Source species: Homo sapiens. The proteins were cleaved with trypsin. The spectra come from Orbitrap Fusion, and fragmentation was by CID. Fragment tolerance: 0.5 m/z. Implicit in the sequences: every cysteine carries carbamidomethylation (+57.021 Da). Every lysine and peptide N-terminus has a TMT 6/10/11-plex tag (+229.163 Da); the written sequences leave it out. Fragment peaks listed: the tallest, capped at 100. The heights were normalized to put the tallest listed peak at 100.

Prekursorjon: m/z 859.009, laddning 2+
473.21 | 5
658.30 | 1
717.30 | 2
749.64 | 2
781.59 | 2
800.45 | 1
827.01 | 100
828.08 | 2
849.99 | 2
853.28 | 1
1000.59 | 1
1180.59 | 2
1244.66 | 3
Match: HKEM[Oxidation]PFPK
Estimated confidence: 0.90
Modifications: oxidation on M4 | Calculated monoisotopic mass: 1716.0001 Da | Explained intensity: 6% | From protein: Beta-casein (CSN2, P02666) | Protein positions: 121-128 | Protein's organism: Bos taurus | Precursor neutral mass: 1716.003 Da | Residues whose order the peaks leave open: H1-F6, P7-K8
Assignments: y2 +PK (473.21), b6 (1244.66)